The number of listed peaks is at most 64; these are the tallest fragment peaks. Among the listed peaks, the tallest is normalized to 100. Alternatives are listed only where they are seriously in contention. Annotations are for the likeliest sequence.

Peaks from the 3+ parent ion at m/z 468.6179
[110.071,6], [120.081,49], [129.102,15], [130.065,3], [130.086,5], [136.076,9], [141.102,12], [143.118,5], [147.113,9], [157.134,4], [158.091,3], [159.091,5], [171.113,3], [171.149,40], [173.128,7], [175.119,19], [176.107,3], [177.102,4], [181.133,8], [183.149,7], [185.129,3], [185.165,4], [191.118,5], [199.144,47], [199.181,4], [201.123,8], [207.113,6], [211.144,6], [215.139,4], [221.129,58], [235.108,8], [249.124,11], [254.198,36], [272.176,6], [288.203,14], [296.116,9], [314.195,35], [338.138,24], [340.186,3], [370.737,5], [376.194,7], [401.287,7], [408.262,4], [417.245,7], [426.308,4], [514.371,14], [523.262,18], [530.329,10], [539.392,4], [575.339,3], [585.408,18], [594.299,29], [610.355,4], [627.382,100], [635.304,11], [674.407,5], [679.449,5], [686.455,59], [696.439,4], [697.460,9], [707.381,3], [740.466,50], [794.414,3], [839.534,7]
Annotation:
| m/z | ion |
|---|---|
| 120.081 | imm. F |
| 158.091 | y1-NH3 |
| 175.119 | y1 |
| 376.194 | y3 |
| 426.308 | b4 |
| 523.262 | y4 |
| 539.392 | b5 |
| 594.299 | y5 |
| 679.449 | b7-H2O |
| 697.460 | b7 |
| 707.381 | y6 |
| 794.414 | y7 |
Peptide call: KLAILASIAFNSR
Conf.: confident
Modifications: none
Precursor mass error: +1.6 ppm
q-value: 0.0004
Neutral mass: 1402.832 Da
Order not fixed by the main ion series: K1-I4, N11-S12

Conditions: Proteolysis was carried out with trypsin. Acquisition details: instrument Orbitrap Exploris 480, fragmentation HCD.